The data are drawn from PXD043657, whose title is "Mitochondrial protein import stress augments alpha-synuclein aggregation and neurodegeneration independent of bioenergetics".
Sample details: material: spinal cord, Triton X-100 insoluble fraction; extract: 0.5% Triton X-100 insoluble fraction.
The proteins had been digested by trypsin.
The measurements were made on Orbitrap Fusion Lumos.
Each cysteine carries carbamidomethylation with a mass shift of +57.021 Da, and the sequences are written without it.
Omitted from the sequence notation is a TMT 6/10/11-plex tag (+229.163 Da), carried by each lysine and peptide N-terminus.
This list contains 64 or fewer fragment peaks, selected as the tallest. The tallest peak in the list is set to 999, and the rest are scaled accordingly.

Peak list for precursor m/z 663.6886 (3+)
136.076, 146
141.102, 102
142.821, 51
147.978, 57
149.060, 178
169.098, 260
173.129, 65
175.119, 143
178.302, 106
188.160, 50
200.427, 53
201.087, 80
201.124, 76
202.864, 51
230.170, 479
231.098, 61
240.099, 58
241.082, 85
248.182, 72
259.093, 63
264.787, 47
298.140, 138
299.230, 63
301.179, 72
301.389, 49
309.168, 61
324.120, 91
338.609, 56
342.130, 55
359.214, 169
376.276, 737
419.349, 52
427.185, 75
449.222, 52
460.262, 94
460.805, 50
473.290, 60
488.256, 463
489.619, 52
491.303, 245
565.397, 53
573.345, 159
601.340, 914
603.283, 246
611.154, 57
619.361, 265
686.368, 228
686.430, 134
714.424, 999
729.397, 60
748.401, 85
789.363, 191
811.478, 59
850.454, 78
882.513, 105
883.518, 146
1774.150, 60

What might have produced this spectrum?
#1 EELLPAEETEQDK	0.99

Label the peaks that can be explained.
- 376.276: y1 +K
- 491.303: y2 +D
- 619.361: y3 +Q
- 748.401: y4 +E
- 359.214: b1 +E
- 488.256: b2 +E
- 601.340: b3 +L
- 714.424: b4 +L
- 811.478: b5 +P
- 882.513: b6 +A
- 473.290: y2-H2O
- 301.179: y3-H2O(2+)
- 460.262: a2
- 573.345: a3
- 686.430: a4
- 141.102: internal PA-CO
- 169.098: internal PA
- 201.087: internal AE
- 231.098: internal ET
- 241.082: internal EE-H2O
- 259.093: internal EE
- 298.140: internal PAE
- 427.185: internal PAEE
- 230.170: cleaved tag